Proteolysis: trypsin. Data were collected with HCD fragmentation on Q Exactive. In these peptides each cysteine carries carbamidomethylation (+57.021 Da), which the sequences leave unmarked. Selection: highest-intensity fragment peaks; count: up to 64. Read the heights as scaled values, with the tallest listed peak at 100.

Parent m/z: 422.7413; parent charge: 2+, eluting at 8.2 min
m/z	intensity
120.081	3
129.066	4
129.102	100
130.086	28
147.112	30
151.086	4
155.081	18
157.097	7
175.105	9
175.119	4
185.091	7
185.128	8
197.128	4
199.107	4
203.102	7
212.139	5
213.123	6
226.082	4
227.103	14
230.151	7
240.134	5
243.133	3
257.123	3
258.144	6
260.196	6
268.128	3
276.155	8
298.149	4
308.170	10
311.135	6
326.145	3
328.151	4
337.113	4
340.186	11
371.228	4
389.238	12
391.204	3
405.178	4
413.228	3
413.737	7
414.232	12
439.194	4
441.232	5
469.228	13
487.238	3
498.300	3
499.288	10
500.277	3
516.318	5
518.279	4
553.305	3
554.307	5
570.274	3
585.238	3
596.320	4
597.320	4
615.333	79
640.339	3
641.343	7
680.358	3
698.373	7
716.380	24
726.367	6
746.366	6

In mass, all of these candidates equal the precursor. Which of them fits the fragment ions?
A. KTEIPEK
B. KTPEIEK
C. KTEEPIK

Chosen: B (KTPEIEK). Number of matched b and y ions: 7 for A, 9 for B and 7 for C.

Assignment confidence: 99%
Annotation: y1 147.112, y2 276.155, y3 389.238, y4 518.279, y5 615.333, y5 2+ 308.170, y6 716.380, b2 230.151, b6 698.373, y1-H2O 129.102, y1-NH3 130.086, y2-H2O 258.144, y3-H2O 371.228, y5-H2O 597.320, b2-H2O 212.139, b2-NH3 213.123, b6-H2O 680.358, p-H2O 2+ 413.737, p-NH3 2+ 414.232, int TP 199.107, int PE 227.103, int EI 243.133, int TPE 328.151, int PEI 340.186, int TPEI 441.232, int PEIE 469.228